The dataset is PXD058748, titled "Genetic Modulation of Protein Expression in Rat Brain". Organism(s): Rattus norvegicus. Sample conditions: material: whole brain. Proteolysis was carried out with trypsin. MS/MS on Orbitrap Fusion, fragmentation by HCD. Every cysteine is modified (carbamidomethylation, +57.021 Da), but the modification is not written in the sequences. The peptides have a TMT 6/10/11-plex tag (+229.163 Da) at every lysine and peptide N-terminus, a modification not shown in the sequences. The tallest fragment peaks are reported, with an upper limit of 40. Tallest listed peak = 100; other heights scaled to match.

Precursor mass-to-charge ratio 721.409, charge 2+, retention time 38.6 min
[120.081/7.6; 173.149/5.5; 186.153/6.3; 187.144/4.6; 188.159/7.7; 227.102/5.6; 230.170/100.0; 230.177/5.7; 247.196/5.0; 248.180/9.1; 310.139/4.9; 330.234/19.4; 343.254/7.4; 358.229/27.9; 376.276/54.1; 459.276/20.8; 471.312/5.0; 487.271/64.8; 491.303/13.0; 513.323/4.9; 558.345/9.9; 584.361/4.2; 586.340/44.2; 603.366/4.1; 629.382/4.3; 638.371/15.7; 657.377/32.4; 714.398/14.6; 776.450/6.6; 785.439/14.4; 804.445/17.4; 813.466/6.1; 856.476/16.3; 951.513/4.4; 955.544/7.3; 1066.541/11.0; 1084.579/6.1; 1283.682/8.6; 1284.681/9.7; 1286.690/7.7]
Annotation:
- 120.081: Imm-F
- 230.170: whole tag
- 330.234: a1
- 358.229: b1
- 376.276: y1
- 459.276: a2
- 487.271: b2
- 491.303: y2
- 558.345: a3
- 586.340: b3
- 629.382: a4
- 638.371: y3
- 657.377: b4
- 776.450: a5
- 785.439: y4
- 804.445: b5
- 856.476: y5
- 951.513: b6
- 955.544: y6
- 1066.541: b7
- 1084.579: y7
First choice: QEVAFFDK 99%
PTMs: only the fixed ones; Calculated monoisotopic mass: 1440.8019 Da; Matched intensity: 80%; Bond coverage: 7 of 7; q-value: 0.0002; Neutral mass: 1440.803 Da; Residues whose order the peaks leave open: none